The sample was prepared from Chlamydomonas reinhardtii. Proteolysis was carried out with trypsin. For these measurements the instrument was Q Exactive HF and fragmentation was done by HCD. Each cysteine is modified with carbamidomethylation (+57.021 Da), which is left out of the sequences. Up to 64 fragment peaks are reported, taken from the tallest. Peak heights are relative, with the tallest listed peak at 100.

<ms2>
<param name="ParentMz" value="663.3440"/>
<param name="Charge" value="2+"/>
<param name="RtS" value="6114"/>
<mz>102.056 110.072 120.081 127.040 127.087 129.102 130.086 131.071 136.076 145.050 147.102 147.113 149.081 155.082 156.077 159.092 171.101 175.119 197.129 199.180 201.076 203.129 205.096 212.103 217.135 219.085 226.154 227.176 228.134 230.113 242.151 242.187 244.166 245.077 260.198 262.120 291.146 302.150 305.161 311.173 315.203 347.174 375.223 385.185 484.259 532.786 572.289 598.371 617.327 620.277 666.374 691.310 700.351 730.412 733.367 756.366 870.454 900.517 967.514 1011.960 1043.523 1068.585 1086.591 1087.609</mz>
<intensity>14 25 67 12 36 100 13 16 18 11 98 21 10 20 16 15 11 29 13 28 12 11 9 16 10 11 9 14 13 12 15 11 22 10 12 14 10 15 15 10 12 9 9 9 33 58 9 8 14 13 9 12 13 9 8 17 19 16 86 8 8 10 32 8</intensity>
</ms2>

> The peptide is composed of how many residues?
12 residues in total.

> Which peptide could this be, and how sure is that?
- FGGPPGLQNRPW: very high, 99%

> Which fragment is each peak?
302.150 [y2 +PW] | 572.289 [y4 +NR] | 700.351 [y5 +Q] | 870.454 [y7 +GL] | 967.514 [y8 +P] | 484.259 [y8 2+] | 532.786 [y9 2+ +P] | 205.096 [b2 +FG] | 262.120 [b3 +G] | 212.103 [int. GGP] | 120.081 [imm F] | 159.092 [imm W]

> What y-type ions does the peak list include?
y2, y4, y5, y7, y8 and y9.

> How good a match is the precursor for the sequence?
With a calculated m/z of 663.3411, the error comes to +4.4 ppm.